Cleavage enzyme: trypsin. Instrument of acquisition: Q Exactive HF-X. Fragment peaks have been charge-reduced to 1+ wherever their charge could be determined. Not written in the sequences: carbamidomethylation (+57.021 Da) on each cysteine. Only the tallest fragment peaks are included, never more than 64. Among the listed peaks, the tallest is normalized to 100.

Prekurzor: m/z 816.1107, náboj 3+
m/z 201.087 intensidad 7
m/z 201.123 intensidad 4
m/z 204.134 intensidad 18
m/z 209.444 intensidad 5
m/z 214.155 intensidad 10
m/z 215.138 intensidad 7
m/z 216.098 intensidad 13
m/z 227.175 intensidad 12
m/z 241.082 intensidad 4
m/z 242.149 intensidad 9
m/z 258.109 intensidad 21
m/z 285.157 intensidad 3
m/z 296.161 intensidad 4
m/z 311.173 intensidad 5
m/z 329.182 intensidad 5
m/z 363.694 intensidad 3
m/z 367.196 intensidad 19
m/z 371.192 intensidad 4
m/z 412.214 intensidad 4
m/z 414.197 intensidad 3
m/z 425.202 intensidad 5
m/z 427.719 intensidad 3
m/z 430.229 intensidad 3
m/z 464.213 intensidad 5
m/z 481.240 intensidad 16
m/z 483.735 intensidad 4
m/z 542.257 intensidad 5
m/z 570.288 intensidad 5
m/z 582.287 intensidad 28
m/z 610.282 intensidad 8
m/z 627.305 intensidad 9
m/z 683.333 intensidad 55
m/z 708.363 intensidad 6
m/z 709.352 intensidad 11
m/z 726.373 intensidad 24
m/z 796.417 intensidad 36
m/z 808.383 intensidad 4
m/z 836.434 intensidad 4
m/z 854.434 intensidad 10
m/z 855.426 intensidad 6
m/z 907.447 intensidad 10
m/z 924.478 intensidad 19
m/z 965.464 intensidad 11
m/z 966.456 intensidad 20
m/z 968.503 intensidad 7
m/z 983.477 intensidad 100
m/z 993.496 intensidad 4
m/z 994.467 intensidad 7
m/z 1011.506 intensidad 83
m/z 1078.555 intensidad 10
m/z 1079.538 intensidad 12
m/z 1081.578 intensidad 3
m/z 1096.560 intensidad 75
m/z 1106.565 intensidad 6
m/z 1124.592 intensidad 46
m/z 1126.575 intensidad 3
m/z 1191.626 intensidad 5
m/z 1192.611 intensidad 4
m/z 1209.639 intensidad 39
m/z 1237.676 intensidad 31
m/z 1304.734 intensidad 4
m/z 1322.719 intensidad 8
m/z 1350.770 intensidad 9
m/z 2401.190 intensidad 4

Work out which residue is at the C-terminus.
Lysine (K)

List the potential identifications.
{"QLAEQGVQEIILISQITTNYGK": 0.99}

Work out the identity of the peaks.
204.13	y2
367.20	y3
481.24	y4
582.29	y5
683.33	y6
796.42	y7
924.48	y8
1011.51	y9
1124.59	y10
1237.68	y11
1350.77	y12
242.15	b2
570.29	b5
627.31	b6
726.37	b7
854.43	b8
983.48	b9
1096.56	b10
1209.64	b11
1322.72	b12
464.21	y4-17
907.45	y8-17
993.50	y9-18
296.16	b3-17
425.20	b4-17
610.28	b6-17
708.36	b7-18
709.35	b7-17
965.46	b9-18
966.46	b9-17
1078.56	b10-18
1079.54	b10-17
1191.63	b11-18
1192.61	b11-17
214.16	a2
201.09	internal AE
201.12	internal IS
215.14	internal IT
216.10	internal SQ
227.18	internal II
258.11	internal EQ
285.16	internal QGV
311.17	internal ISQ-18
329.18	internal ISQ
371.19	internal QEI
414.20	internal EQGV
430.23	internal SQIT

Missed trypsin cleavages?
Zero.

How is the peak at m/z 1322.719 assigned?
Identity of m/z 1322.719: b12 - the first 12 residues (QLAEQGVQEIIL), charge 1+.